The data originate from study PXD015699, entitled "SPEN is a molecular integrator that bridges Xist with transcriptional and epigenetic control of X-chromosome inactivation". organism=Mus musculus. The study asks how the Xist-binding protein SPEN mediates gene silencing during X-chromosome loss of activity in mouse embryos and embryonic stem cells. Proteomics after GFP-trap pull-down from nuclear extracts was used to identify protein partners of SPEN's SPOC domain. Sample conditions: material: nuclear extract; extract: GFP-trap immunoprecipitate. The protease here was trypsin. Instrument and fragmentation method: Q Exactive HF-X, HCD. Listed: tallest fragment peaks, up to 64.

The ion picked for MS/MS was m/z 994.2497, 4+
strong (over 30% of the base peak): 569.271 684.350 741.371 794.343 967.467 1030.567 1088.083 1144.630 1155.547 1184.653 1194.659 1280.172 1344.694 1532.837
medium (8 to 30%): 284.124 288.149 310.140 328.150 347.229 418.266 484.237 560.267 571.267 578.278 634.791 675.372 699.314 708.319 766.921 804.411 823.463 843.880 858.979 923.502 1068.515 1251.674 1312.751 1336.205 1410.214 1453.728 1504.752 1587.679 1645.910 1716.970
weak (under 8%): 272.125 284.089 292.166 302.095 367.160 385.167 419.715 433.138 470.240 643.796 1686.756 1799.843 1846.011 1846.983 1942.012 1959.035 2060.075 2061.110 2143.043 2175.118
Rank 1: MRGPELGPETSMEGDVLDTLEALGYKGPLLEEQALSK
Assignment confidence: 99%
PTMs: none
Monoisotopic mass: 3972.9700 Da
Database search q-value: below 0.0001
Taxon: Mus musculus
Neutral mass: 3972.970 Da
Order taken from the database: M1-R2, G3-E5, D18-L20, G24-Y25, G27-L30, E32-Q33, L35-K37
Explained peaks:
347.229 y3
418.266 y4
675.372 y6
804.411 y7
1184.653 y11
1312.751 y12
1532.837 y14
766.921 y14++
1645.910 y15
823.463 y15++
1716.970 y16
858.979 y16++
1846.011 y17
923.502 y17++
1088.083 y20++
1144.630 y21++
1251.674 y23++
1280.172 y24++
1344.694 y25++
1410.214 y26++
1453.728 y27++
288.149 b2
571.267 b5
684.350 b6
741.371 b7
419.715 b8++
967.467 b9
484.237 b9++
1068.515 b10
1155.547 b11
578.278 b11++
643.796 b12++
708.319 b13++
1587.679 b15
794.343 b15++
1686.756 b16
843.880 b16++
1799.843 b17
569.271 b11-H2O++
634.791 b12-H2O++
699.314 b13-H2O++
272.125 internal-GDV
284.124 internal-GPE
292.166 internal-YK
310.140 internal-PET-H2O
328.150 internal-PET
433.138 internal-MEGD